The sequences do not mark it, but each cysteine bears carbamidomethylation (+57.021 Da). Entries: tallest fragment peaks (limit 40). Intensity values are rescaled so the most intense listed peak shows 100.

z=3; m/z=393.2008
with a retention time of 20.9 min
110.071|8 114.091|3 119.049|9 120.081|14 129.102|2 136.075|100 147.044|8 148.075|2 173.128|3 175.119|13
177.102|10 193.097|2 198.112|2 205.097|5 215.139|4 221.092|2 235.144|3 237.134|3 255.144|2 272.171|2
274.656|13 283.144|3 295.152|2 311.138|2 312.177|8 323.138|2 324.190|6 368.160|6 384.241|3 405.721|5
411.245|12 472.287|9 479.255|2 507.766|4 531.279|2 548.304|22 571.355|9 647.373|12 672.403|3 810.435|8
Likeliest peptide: YGFYVHVHR
Reliability: 0.99
Runners-up: nothing close
PTMs: none
Chemical formula: C57H76N16O12
Measured neutral mass: 1176.581 Da
Order not fixed by the main ion series: none
Peak assignments:
175.119: y1
312.177: y2
411.245: y3
548.304: y4
274.656: y4²⁺
647.373: y5
324.190: y5²⁺
810.435: y6
405.721: y6²⁺
479.255: y7²⁺
507.766: y8²⁺
221.092: b2
368.160: b3
295.152: y2-NH3
531.279: y4-NH3
193.097: a2
177.102: int. GF-CO
205.097: int. GF
237.134: int. VH
283.144: int. FY-CO
311.138: int. FY
110.071: immonium H
120.081: immonium F
136.075: immonium Y

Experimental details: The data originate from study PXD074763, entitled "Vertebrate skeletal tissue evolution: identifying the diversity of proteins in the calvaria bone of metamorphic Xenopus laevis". Source organism: Xenopus laevis. Experimental condition: material: calvaria bone (frontoparietal); time: stage NF60 (metamorphic tadpole). The protease here was trypsin. Precursors were fragmented using HCD; instrument: Q Exactive HF-X.